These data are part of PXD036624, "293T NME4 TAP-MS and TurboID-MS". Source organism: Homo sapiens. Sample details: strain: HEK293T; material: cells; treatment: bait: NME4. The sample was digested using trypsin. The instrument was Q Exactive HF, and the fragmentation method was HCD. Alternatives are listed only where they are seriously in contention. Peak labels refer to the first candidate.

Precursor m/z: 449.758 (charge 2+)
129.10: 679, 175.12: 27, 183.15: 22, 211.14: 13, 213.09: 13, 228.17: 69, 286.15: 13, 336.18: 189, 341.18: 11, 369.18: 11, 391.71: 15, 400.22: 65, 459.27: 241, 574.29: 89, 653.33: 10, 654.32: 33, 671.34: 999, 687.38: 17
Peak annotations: y1 at 175.12 | b2-NH3 at 211.14 | internal PD at 213.09 | b2 at 228.17 | y2-NH3 at 286.15 | y6 2+ at 336.18 | internal KPD at 341.18 | internal PDGV at 369.18 | y7-NH3 2+ at 391.71 | y7 2+ at 400.22 | y4 at 459.27 | y5 at 574.29 | y6-H2O at 653.33 | y6-NH3 at 654.32 | y6 at 671.34
Shortlist:
1. VKPDGVQR | 99%
Modifications: none
Bond coverage: 5 of 7
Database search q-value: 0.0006
Neutral mass: 897.501 Da
Residues the ladder does not order: G5-Q7